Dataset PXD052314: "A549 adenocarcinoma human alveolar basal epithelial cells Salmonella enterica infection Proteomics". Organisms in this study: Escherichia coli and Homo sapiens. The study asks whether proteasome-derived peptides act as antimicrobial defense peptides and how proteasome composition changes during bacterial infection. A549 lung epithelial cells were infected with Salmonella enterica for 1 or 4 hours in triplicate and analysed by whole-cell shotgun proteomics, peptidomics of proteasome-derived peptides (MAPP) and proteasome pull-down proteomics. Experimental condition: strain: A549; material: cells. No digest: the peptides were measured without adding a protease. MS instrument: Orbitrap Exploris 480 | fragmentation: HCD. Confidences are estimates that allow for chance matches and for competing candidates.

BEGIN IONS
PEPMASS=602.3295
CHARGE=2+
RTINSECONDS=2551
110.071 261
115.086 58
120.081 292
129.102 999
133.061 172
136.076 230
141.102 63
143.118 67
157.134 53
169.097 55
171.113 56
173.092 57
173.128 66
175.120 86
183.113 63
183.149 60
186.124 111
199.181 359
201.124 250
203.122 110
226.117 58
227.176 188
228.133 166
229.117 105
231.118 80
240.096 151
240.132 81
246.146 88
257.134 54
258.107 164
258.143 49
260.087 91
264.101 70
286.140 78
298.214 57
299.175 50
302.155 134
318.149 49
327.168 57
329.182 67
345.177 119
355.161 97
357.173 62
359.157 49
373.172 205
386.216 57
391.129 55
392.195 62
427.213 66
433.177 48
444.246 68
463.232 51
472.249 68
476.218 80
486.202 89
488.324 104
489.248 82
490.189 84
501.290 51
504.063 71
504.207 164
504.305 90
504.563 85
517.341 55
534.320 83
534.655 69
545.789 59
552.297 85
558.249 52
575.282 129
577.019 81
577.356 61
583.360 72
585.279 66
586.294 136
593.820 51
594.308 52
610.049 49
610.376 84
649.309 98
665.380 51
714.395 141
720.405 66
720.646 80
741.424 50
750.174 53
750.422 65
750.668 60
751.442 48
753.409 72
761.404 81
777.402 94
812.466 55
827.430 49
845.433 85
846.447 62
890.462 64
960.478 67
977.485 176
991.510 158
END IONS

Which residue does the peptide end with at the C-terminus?
That is asparagine (N).

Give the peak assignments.
133.061: y1 +N | 264.101: y2 +M | 392.195: y3 +K | 463.232: y4 +A | 649.309: y5 +W | 777.402: y6 +K | 977.485: y8 +AE | 489.248: y8 2+ | 545.789: y9 2+ +L | 227.176: b2 +LL | 298.214: b3 +A | 741.424: b6 +EKW | 812.466: b7 +A | 960.478: y8-NH3 | 199.181: a2 | 593.820: precursor-NH3 2+

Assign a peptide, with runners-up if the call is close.
1. LLAEKWAKMN, probability 99%

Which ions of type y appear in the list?
y1, y2, y3, y4, y5, y6, y8 and y9.

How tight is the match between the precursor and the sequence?
Computed m/z 602.3314, giving -3.1 ppm error.

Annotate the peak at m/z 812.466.
The identity of the m/z 812.466 peak is b7: the first 7 residues (LLAEKWA), charge 1+.